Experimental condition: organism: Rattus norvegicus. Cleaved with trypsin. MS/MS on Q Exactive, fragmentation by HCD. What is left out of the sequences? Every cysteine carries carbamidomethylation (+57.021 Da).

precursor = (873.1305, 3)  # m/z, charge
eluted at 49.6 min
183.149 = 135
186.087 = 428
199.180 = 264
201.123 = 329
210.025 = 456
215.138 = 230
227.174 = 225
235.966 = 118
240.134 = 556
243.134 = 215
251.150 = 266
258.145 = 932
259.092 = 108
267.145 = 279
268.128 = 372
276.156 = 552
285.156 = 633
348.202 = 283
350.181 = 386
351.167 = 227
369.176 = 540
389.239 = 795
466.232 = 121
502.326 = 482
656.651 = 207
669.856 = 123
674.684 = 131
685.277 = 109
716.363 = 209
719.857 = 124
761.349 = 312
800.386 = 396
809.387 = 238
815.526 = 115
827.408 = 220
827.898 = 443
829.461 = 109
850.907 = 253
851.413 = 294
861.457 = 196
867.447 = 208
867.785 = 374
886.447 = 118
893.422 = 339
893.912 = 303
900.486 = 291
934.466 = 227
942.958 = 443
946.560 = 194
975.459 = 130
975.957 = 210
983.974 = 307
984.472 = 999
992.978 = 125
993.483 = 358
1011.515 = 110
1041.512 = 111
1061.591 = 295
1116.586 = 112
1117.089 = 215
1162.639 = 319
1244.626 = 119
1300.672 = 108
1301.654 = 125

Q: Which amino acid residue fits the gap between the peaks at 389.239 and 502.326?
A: gap=113.087; residue=leucine or isoleucine (L/I); residue mass=113.084

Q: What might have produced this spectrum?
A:
1. QGVTPLHLASQEGHTDMVTLLLEK (near certain)

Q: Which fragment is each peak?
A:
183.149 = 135 [?]
186.087 = 428 [b2]
199.180 = 264 [int LL-CO]
201.123 = 329 [int VT]
210.025 = 456 [?]
215.138 = 230 [int TL]
227.174 = 225 [int LL]
235.966 = 118 [?]
240.134 = 556 [?]
243.134 = 215 [int LE]
251.150 = 266 [int LH]
258.145 = 932 [y2-H2O]
259.092 = 108 [?]
267.145 = 279 [b3-H2O]
268.128 = 372 [b3-NH3]
276.156 = 552 [y2]
285.156 = 633 [b3]
348.202 = 283 [int PLH]
350.181 = 386 [?]
351.167 = 227 [?]
369.176 = 540 [b4-NH3]
389.239 = 795 [y3]
466.232 = 121 [b5-NH3]
502.326 = 482 [y4]
656.651 = 207 [?]
669.856 = 123 [y12-H2O^2]
674.684 = 131 [?]
685.277 = 109 [?]
716.363 = 209 [?]
719.857 = 124 [b14-NH3^2]
761.349 = 312 [?]
800.386 = 396 [?]
809.387 = 238 [?]
815.526 = 115 [y7]
827.408 = 220 [b16-H2O^2]
827.898 = 443 [b16-NH3^2]
829.461 = 109 [b8-NH3]
850.907 = 253 [?]
851.413 = 294 [?]
861.457 = 196 [?]
867.447 = 208 [precursor-NH3^3]
867.785 = 374 [precursor-NH3^3 M+1]
886.447 = 118 [y16^2]
893.422 = 339 [b17-NH3^2]
893.912 = 303 [?]
900.486 = 291 [b9-NH3]
934.466 = 227 [?]
942.958 = 443 [?]
946.560 = 194 [y8]
975.459 = 130 [?]
975.957 = 210 [?]
983.974 = 307 [?]
984.472 = 999 [?]
992.978 = 125 [b19-H2O^2]
993.483 = 358 [?]
1011.515 = 110 [y18^2]
1041.512 = 111 [?]
1061.591 = 295 [y9]
1116.586 = 112 [y20^2]
1117.089 = 215 [y20^2 M+1]
1162.639 = 319 [y10]
1244.626 = 119 [b12-NH3]
1300.672 = 108 [b13-H2O]
1301.654 = 125 [b13-NH3]

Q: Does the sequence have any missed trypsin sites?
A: Missed cleavages: none.